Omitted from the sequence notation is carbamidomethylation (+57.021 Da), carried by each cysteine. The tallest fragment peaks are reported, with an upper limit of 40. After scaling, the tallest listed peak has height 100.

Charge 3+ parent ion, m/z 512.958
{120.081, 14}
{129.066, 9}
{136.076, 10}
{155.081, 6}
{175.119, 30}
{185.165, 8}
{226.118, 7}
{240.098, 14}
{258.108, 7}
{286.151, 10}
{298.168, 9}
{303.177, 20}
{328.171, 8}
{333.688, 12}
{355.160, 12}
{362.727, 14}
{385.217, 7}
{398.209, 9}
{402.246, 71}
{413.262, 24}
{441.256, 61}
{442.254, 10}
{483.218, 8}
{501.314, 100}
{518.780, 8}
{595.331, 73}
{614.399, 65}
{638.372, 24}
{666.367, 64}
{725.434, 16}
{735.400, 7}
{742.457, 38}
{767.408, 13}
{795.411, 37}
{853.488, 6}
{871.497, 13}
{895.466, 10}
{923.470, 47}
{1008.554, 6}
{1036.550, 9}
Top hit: no reliable match
Observed mass: 1535.852 Da

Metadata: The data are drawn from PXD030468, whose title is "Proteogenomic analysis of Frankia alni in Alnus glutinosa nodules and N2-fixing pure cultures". Conditions of this sample: organism: Frankia alni; strain: ACN14a. Protein cleavage by trypsin. The instrument was Q Exactive HF.